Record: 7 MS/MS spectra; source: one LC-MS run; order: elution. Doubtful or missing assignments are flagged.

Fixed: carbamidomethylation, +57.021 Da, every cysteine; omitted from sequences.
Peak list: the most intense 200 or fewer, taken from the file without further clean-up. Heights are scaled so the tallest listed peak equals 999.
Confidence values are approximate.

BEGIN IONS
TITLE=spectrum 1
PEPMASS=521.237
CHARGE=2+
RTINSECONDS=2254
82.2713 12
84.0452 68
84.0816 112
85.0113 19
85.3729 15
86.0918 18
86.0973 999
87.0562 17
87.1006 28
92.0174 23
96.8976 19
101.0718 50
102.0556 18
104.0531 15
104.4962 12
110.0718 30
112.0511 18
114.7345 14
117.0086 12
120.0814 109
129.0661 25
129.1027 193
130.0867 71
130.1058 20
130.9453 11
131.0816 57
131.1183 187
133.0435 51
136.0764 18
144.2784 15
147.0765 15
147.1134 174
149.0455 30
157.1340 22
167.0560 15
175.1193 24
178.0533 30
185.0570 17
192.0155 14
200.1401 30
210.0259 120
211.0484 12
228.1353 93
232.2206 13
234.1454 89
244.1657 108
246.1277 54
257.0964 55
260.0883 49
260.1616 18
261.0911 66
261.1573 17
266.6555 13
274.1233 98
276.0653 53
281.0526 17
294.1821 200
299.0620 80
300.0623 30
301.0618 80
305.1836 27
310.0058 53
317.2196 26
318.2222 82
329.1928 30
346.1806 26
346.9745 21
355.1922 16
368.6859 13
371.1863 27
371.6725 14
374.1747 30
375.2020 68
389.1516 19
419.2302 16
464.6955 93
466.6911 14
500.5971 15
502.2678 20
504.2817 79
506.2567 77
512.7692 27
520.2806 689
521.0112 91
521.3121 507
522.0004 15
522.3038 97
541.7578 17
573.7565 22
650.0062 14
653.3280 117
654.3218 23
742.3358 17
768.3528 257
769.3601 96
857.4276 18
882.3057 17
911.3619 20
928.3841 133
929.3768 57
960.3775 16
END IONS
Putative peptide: ICDFSNASK
Chance of being right: 0.99
Lower-ranked matches: none in contention
Assignments: 147.1134: y1; 234.1454: y2; 305.1836: y3; 419.2302: y4; 506.2567: y5; 653.3280: y6; 768.3528: y7; 928.3841: y8; 464.6955: y8++; 274.1233: b2; 389.1516: b3; 129.1027: y1-H2O; 130.0867: y1-NH3; 911.3619: y8-NH3; 246.1277: a2; 276.0653: CD internal; 84.0816: imm(K-NH3); 86.0973: imm(L/I); 87.0562: imm(N); 120.0814: imm(F); 133.0435: imm(C(cam)); 87.1006: imm(L/I) 13C; 130.1058: y1-H2O 13C; 769.3601: y7 13C

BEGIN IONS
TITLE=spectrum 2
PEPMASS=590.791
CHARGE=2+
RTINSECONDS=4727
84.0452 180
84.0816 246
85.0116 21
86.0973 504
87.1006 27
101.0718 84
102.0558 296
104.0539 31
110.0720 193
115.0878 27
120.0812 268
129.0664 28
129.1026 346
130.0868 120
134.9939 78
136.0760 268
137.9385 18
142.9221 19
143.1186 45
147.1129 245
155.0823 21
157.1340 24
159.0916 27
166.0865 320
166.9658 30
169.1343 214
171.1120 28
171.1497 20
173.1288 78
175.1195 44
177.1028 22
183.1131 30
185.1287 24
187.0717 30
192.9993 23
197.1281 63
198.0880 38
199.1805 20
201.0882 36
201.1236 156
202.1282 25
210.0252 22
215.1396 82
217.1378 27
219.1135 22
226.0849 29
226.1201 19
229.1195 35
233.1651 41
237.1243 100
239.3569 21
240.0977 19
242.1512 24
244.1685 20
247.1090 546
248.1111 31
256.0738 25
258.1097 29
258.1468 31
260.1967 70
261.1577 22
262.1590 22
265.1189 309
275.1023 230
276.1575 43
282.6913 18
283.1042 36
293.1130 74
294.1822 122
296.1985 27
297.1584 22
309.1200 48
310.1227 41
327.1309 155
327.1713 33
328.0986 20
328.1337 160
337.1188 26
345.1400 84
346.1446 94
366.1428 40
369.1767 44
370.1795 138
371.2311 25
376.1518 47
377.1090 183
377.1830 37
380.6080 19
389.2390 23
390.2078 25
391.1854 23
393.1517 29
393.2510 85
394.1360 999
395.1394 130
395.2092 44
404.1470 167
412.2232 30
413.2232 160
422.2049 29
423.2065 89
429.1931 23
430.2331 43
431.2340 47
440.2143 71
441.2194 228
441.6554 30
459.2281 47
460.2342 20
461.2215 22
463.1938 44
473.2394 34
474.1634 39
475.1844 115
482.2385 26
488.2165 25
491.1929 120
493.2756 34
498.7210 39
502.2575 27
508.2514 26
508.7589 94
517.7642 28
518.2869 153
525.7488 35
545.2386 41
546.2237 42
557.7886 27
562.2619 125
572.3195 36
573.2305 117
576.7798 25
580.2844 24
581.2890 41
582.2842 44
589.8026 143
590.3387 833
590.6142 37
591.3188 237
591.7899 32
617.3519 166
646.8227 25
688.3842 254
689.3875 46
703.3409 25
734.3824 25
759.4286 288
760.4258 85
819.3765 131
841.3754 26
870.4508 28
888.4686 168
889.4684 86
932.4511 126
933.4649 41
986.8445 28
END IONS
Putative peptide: EYEAAVEQ(+0.98)LK
Chance of being right: 0.98
Lower-ranked matches: none in contention
Assignments: 147.1129: y1; 260.1967: y2; 389.2390: y3; 518.2869: y4; 617.3519: y5; 688.3842: y6; 759.4286: y7; 888.4686: y8; 293.1130: b2; 129.1026: y1-H2O; 130.0868: y1-NH3; 371.2311: y3-H2O; 870.4508: y8-H2O; 275.1023: b2-H2O; 404.1470: b3-H2O; 475.1844: b4-H2O; 546.2237: b5-H2O; 102.0558: a1; 265.1189: a2; 582.2842: p-NH3++; 242.1512: AAV internal; 84.0452: imm(E-H2O); 84.0816: imm(K-NH3); 86.0973: imm(L/I); 136.0760: imm(Y); 87.1006: imm(L/I) 13C; 689.3875: y6 13C; 760.4258: y7 13C; 889.4684: y8 13C

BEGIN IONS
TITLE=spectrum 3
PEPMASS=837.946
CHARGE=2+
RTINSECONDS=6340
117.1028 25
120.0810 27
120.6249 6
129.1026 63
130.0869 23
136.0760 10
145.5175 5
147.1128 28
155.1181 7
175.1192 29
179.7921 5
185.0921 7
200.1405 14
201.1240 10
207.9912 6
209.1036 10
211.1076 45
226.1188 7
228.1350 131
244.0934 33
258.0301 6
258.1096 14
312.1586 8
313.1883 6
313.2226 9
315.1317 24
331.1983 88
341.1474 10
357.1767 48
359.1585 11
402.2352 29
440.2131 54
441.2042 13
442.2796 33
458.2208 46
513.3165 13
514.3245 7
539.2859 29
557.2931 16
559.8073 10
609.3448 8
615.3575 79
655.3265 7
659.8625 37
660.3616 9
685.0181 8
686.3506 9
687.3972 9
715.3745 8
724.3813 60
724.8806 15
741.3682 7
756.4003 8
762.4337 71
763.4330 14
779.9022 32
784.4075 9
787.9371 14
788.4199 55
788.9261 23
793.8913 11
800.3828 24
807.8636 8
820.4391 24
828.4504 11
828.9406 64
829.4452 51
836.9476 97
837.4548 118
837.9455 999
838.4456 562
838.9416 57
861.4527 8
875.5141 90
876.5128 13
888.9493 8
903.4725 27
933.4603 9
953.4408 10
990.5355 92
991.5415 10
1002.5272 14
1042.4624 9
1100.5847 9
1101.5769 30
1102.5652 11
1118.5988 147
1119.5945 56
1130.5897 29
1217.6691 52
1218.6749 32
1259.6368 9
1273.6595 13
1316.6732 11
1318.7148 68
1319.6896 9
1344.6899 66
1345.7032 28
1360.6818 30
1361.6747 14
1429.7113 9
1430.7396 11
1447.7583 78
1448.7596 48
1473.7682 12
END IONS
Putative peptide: VQQ(+0.98)TVQDLFGRAPSK
Chance of being right: 0.99
Lower-ranked matches: none in contention
Assignments: 147.1128: y1; 331.1983: y3; 402.2352: y4; 615.3575: y6; 762.4337: y7; 875.5141: y8; 990.5355: y9; 1118.5988: y10; 559.8073: y10++; 1217.6691: y11; 609.3448: y11++; 1318.7148: y12; 659.8625: y12++; 1447.7583: y13; 724.3813: y13++; 788.4199: y14++; 228.1350: b2; 357.1767: b3; 458.2208: b4; 557.2931: b5; 800.3828: b7; 1273.6595: b11; 1344.6899: b12; 129.1026: y1-H2O; 130.0869: y1-NH3; 313.1883: y3-H2O; 1100.5847: y10-H2O; 1101.5769: y10-NH3; 1430.7396: y13-NH3; 715.3745: y13-H2O++; 779.9022: y14-NH3++; 211.1076: b2-NH3; 440.2131: b4-H2O; 441.2042: b4-NH3; 539.2859: b5-H2O; 200.1405: a2; 828.9406: p-H2O++; 837.9455: p++; 185.0921: PS internal; 201.1240: TV internal; 244.0934: QD internal; 258.1096: QQ(+0.98) internal; 341.1474: QQ(+0.98)T-H2O internal; 359.1585: QQ(+0.98)T internal; 120.0810: imm(F); 660.3616: y12++ 13C; 724.8806: y13++ 13C; 763.4330: y7 13C; 788.9261: y14++ 13C; 829.4452: p-H2O++ 13C; 838.4456: p++ 13C; 838.9416: p++ 13C2; 876.5128: y8 13C; 991.5415: y9 13C; 1119.5945: y10 13C; 1218.6749: y11 13C; 1345.7032: b12 13C; 1448.7596: y13 13C

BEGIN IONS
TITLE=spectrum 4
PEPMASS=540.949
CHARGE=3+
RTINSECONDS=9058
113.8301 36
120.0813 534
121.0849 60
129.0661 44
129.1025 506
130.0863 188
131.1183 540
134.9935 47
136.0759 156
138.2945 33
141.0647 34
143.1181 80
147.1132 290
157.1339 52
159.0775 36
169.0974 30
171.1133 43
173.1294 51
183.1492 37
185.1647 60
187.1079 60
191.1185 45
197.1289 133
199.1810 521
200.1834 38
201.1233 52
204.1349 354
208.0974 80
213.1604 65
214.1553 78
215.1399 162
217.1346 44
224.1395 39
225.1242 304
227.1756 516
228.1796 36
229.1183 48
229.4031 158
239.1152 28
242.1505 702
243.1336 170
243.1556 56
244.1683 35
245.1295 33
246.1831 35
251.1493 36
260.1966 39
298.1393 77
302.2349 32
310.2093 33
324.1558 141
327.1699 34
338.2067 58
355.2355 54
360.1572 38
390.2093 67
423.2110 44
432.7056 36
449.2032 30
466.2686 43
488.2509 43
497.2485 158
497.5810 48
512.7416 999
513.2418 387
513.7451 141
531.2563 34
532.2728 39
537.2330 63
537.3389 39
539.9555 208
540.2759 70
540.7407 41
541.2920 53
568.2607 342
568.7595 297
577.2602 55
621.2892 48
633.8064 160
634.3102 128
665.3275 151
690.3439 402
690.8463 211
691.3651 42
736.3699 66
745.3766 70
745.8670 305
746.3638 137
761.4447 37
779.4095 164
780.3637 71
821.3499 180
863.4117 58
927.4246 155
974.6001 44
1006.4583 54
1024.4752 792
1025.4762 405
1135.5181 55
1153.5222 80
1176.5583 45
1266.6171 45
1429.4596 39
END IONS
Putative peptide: LQLLEPFDKW(+31.99)DGK
Chance of being right: 0.90
Lower-ranked matches: none in contention
Assignments: 147.1132: y1; 204.1349: y2; 537.2330: y4; 665.3275: y5; 927.4246: y7; 1024.4752: y8; 512.7416: y8++; 1153.5222: y9; 577.2602: y9++; 633.8064: y10++; 690.3439: y11++; 242.1505: b2; 355.2355: b3; 129.1025: y1-H2O; 130.0863: y1-NH3; 187.1079: y2-NH3; 1006.4583: y8-H2O; 1135.5181: y9-H2O; 568.2607: y9-H2O++; 745.3766: y12-H2O++; 745.8670: y12-NH3++; 224.1395: b2-H2O; 225.1242: b2-NH3; 338.2067: b3-NH3; 214.1553: a2; 199.1810: LL-CO internal; 215.1399: LE-CO internal; 217.1346: PF-CO internal; 227.1756: LL internal; 243.1336: LE internal; 245.1295: PF internal; 360.1572: PFD internal; 488.2509: PFDK internal; 821.3499: PFDKW(+31.99)D internal; 120.0813: imm(F); 121.0849: imm(F) 13C; 200.1834: LL-CO internal 13C; 228.1796: LL internal 13C; 243.1556: b2 13C; 513.2418: y8++ 13C; 513.7451: y8++ 13C2; 568.7595: y9-H2O++ 13C; 634.3102: y10++ 13C; 690.8463: y11++ 13C; 746.3638: y12-NH3++ 13C; 1025.4762: y8 13C

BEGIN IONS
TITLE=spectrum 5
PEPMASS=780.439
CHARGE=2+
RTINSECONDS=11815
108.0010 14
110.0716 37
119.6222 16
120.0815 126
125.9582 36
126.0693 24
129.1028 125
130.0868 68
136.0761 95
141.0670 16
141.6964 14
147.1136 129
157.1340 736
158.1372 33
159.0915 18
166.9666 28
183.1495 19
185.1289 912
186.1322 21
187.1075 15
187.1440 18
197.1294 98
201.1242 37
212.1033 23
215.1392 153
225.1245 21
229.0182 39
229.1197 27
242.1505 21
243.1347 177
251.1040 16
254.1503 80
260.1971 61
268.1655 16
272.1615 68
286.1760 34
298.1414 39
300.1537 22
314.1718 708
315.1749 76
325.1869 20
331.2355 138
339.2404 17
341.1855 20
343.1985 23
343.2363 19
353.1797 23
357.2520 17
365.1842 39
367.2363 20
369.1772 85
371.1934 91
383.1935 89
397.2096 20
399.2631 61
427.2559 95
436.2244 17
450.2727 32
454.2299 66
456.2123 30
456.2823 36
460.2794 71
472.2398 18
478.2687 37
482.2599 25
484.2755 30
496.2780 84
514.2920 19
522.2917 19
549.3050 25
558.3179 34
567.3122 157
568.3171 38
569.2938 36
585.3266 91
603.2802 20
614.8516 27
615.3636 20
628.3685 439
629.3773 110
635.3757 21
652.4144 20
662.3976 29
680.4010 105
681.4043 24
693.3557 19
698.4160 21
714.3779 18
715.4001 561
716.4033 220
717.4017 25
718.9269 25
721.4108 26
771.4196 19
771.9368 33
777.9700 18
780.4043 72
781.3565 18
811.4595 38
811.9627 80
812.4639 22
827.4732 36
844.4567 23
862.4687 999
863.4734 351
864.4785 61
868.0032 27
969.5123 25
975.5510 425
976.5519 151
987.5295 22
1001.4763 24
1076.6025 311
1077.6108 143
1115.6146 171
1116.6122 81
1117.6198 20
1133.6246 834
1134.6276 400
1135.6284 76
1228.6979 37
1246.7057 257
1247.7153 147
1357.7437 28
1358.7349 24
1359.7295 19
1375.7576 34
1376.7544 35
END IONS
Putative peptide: ALQ(+0.98)LGTLFSPAEALK
Chance of being right: 0.99
Lower-ranked matches: none in contention
Assignments: 147.1136: y1; 260.1971: y2; 331.2355: y3; 460.2794: y4; 628.3685: y6; 715.4001: y7; 862.4687: y8; 975.5510: y9; 1076.6025: y10; 1133.6246: y11; 567.3122: y11++; 1246.7057: y12; 1375.7576: y13; 185.1289: b2; 314.1718: b3; 427.2559: b4; 484.2755: b5; 585.3266: b6; 698.4160: b7; 129.1028: y1-H2O; 130.0868: y1-NH3; 514.2920: y5-NH3; 844.4567: y8-H2O; 1115.6146: y11-H2O; 1228.6979: y12-H2O; 614.8516: y12-H2O++; 1357.7437: y13-H2O; 680.4010: b7-H2O; 827.4732: b8-H2O; 157.1340: a2; 286.1760: a3; 399.2631: a4; 456.2823: a5; 187.1440: TL-CO internal; 197.1294: TL-H2O internal; 215.1392: TL internal; 243.1347: LQ(+0.98) internal; 254.1503: LGT-H2O internal; 272.1615: LGT internal; 298.1414: PAE internal; 300.1537: Q(+0.98)LG internal; 369.1772: PAEA internal; 482.2599: PAEAL internal; 120.0815: imm(F); 158.1372: a2 13C; 186.1322: b2 13C; 315.1749: b3 13C; 629.3773: y6 13C; 681.4043: b7-H2O 13C; 716.4033: y7 13C; 717.4017: y7 13C2; 863.4734: y8 13C; 864.4785: y8 13C2; 976.5519: y9 13C; 1077.6108: y10 13C; 1116.6122: y11-H2O 13C; 1117.6198: y11-H2O 13C2; 1134.6276: y11 13C; 1135.6284: y11 13C2; 1247.7153: y12 13C; 1376.7544: y13 13C

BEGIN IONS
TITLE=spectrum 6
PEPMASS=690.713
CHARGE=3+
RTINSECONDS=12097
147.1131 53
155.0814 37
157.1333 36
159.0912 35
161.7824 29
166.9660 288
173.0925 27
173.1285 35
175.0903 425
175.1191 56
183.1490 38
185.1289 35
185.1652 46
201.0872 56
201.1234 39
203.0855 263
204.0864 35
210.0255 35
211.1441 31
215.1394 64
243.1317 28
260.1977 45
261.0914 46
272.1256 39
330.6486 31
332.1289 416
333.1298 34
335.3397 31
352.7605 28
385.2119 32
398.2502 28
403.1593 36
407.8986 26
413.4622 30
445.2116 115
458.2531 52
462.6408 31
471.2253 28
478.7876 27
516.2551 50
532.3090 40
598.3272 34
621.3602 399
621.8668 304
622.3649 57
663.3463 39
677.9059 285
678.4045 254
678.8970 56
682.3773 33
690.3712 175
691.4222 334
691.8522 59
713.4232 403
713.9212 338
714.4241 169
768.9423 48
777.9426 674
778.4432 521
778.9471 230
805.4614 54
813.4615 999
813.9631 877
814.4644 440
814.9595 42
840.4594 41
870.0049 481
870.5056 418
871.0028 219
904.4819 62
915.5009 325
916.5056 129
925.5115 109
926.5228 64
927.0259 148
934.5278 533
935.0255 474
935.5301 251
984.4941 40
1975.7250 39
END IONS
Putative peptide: AMEIAEALGRIPQTVLW(+15.99)R
Chance of being right: 0.65
Lower-ranked matches: AMEIAEALGRIP(+15.99)QTVLWR 0.10
Localization is not certain.
Assignments for the leading candidate: 175.1191: y1; 915.5009: y7; 458.2531: y7++; 621.3602: y10++; 677.9059: y11++; 713.4232: y12++; 777.9426: y13++; 813.4615: y14++; 870.0049: y15++; 934.5278: y16++; 203.0855: b2; 332.1289: b3; 445.2116: b4; 516.2551: b5; 768.9423: y13-H2O++; 925.5115: y16-H2O++; 175.0903: a2; 157.1333: IA-CO internal; 173.0925: AE-CO internal; 173.1285: TV-CO internal; 183.1490: IP-CO internal; 185.1289: IA internal; 201.0872: AE internal; 201.1234: TV internal; 211.1441: IP internal; 261.0914: ME internal; 272.1256: AEA internal; 385.2119: IAEA internal; 398.2502: ALGR internal; 159.0912: imm(W); 204.0864: b2 13C; 333.1298: b3 13C; 621.8668: y10++ 13C; 622.3649: y10++ 13C2; 678.4045: y11++ 13C; 713.9212: y12++ 13C; 714.4241: y12++ 13C2; 778.4432: y13++ 13C; 778.9471: y13++ 13C2; 813.9631: y14++ 13C; 814.4644: y14++ 13C2; 814.9595: y14++ 13C3; 870.5056: y15++ 13C; 871.0028: y15++ 13C2; 916.5056: y7 13C; 935.0255: y16++ 13C; 935.5301: y16++ 13C2

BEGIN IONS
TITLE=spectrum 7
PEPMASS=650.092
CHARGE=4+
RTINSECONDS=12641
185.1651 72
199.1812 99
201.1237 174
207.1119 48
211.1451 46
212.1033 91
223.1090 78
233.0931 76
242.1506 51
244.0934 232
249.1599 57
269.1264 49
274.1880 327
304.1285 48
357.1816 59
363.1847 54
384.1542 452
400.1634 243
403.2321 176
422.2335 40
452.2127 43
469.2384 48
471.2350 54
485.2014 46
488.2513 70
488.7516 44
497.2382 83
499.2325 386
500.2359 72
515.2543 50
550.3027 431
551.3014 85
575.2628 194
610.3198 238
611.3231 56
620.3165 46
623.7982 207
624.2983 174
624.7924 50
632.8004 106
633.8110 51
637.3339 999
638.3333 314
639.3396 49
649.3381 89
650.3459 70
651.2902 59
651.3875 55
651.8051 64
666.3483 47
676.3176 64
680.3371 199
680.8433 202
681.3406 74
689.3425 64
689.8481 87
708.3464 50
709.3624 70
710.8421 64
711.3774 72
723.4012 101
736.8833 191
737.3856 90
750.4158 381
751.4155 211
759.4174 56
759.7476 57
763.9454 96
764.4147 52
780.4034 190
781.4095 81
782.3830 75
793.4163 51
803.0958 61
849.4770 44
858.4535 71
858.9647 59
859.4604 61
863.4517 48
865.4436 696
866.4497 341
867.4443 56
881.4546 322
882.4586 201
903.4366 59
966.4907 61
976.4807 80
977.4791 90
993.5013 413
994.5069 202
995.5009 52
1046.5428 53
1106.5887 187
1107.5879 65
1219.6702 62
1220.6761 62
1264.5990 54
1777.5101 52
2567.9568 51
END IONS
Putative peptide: FDHVPLATPNGDILIQDLSFEVR at M+1
Chance of being right: 0.99
Lower-ranked matches: none in contention
Assignments: 274.1880: y2; 403.2321: y3; 550.3027: y4; 637.3339: y5; 750.4158: y6; 865.4436: y7; 993.5013: y8; 1106.5887: y9; 1219.6702: y10; 858.4535: y15++; 400.1634: b3; 499.2325: b4; 709.3624: b6; 780.4034: b7; 881.4546: b8; 1264.5990: b12; 632.8004: b12++; 689.3425: b13++; 976.4807: y8-NH3; 488.2513: y8-H2O++; 863.4517: b8-H2O; 623.7982: b12-H2O++; 680.3371: b13-H2O++; 736.8833: b14-H2O++; 793.4163: b15-H2O++; 471.2350: a4; 201.1237: LS internal; 211.1451: PL internal; 212.1033: PN internal; 242.1506: IQ internal; 244.0934: QD internal; 269.1264: PNG internal; 384.1542: PNGD internal; 497.2382: PNGDI internal; 610.3198: PNGDIL internal; 488.7516: y8-H2O++ 13C; 500.2359: b4 13C; 551.3014: y4 13C; 611.3231: PNGDIL internal 13C; 624.2983: b12-H2O++ 13C; 638.3333: y5 13C; 639.3396: y5 13C2; 680.8433: b13-H2O++ 13C; 681.3406: b13-H2O++ 13C2; 689.8481: b13++ 13C; 737.3856: b14-H2O++ 13C; 751.4155: y6 13C; 781.4095: b7 13C; 866.4497: y7 13C; 882.4586: b8 13C; 977.4791: y8-NH3 13C; 994.5069: y8 13C; 1107.5879: y9 13C; 1220.6761: y10 13C

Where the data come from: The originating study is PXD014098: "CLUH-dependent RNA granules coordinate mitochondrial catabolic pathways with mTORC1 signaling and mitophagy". This one is from Mus musculus. Sample conditions: material: primary hepatocytes; genotype: liver-specific Cluh knockout. Proteins were proteolysed with trypsin. These are HCD spectra acquired on Q Exactive.